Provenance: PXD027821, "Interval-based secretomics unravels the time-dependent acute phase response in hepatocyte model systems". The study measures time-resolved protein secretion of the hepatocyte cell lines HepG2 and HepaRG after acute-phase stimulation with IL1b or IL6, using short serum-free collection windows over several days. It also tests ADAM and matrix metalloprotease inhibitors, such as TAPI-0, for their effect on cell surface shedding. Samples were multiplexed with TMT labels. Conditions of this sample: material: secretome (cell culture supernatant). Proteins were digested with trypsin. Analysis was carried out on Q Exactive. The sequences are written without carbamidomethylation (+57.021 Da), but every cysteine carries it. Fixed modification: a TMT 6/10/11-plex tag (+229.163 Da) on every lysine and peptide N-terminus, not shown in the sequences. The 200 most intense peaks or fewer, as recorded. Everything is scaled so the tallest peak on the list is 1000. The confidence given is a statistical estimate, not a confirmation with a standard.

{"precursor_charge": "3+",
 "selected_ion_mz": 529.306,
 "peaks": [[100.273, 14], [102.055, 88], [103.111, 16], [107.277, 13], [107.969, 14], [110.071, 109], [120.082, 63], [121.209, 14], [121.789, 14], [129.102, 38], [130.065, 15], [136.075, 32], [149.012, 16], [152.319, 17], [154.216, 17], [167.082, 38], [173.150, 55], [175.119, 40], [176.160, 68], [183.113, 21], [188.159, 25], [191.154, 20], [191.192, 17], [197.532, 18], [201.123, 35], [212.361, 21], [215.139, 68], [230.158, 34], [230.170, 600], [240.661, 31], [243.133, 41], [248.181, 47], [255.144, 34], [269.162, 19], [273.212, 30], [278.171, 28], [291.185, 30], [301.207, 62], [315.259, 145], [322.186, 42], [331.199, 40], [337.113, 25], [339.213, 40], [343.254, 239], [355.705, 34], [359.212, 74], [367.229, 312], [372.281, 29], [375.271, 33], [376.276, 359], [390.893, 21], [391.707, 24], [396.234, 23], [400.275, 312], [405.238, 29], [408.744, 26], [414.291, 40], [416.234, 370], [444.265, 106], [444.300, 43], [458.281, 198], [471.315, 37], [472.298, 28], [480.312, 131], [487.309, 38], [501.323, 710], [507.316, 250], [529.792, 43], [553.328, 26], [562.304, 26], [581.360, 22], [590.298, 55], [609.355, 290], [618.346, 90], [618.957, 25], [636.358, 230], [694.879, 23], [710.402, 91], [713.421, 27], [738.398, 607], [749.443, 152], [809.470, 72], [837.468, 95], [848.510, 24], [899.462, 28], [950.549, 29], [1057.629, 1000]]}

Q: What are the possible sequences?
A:
* HLEEVLEMK, probability 99%

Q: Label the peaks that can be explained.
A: 738.398: b4, 230.170: cleaved tag, 376.276: y1, 367.229: b1, 609.355: b3, 507.316: y2, 636.358: y3, 749.443: y4, 480.312: b2, 110.071: imm H, 837.468: b5, 710.402: a4, 618.346: y3-H2O, 102.055: imm E, 809.470: a5, 240.661: b2²⁺, 950.549: b6, 848.510: y5, 581.360: a3

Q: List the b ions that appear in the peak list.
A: b1, b2, b3, b4, b5 and b6.